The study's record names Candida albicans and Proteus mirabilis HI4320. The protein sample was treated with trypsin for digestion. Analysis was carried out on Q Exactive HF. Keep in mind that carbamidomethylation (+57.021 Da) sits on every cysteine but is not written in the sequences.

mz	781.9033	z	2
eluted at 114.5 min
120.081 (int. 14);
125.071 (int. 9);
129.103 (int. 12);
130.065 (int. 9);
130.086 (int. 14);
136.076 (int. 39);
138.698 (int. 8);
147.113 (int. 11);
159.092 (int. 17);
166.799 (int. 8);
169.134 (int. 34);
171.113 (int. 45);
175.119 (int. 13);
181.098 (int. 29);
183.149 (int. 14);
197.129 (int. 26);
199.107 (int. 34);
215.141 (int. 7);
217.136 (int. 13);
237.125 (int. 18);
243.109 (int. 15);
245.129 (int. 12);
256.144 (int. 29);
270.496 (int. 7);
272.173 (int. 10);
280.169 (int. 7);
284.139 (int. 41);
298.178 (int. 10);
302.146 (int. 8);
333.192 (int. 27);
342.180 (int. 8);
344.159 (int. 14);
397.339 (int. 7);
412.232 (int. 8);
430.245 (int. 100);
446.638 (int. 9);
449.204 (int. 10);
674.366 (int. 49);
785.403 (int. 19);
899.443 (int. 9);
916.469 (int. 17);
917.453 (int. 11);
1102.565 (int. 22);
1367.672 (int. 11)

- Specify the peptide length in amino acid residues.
  Length: 13 residues.

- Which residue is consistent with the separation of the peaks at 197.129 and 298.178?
  The gap comes to 101.049. The residue that fits is threonine (T), residue mass 101.048.

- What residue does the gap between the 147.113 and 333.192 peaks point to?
  The separation is 186.079, consistent with tryptophan (W) at residue mass 186.079.

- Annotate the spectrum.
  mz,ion
147.11,y(1) +K
333.19,y(2) +W
430.25,y(3) +P
674.37,y(5) +PF
916.47,y(7) +NQ
1102.57,y(9) +SV
197.13,b(2) +VP
298.18,b(3) +T
129.10,y(1)-18
130.09,y(1)-17
412.23,y(3)-18
785.40,y(6)-17
899.44,y(7)-17
280.17,b(3)-18
169.13,a(2)
171.11,int. PT-28
181.10,int. PT-18
199.11,int. PT
217.14,int. PF-28
243.11,int. NQ
245.13,int. PF
256.14,int. PW-28
284.14,int. PW
342.18,int. VNQ
449.20,int. PTYS
120.08,Imm-F
136.08,Imm-Y
159.09,Imm-W

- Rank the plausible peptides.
  VPTYSVNQPFPWK (99%)

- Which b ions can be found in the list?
  b2 and b3.